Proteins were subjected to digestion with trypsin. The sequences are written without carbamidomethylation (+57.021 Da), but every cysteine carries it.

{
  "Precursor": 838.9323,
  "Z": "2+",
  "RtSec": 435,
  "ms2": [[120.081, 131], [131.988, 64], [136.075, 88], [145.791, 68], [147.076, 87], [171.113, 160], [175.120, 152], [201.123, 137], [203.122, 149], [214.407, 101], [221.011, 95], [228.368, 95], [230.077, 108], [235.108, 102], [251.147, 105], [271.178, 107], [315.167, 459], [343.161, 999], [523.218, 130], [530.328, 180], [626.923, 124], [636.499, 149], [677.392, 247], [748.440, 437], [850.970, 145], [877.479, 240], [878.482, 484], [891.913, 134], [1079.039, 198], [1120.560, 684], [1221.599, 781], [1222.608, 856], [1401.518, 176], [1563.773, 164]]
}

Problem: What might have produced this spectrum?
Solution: IGGDITNEEAFLIER (99%)

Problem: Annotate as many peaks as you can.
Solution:
mz,ion
120.08,immonium F
171.11,b2+
175.12,y1+
230.08,int GGD
315.17,a4+
343.16,b4+
530.33,y4+
677.39,y5+
748.44,y6+
877.48,y7+
1120.56,y9+
1221.60,y10+
1222.61,y10+ M+1
1563.77,y14+

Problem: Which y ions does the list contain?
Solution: y1, y4, y5, y6, y7, y9, y10 and y14.

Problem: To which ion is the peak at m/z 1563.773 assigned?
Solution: The m/z 1563.773 peak is y14+, meaning the last 14 residues (GGDITNEEAFLIER), charge 1+.

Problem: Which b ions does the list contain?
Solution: b2 and b4.

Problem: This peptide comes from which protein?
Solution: NADH-quinone oxidoreductase subunit G (EGM89_05315, A0AB74KLD8, Helicobacter pylori), residues 311 to 325; number of other genes with the same peptide: 37.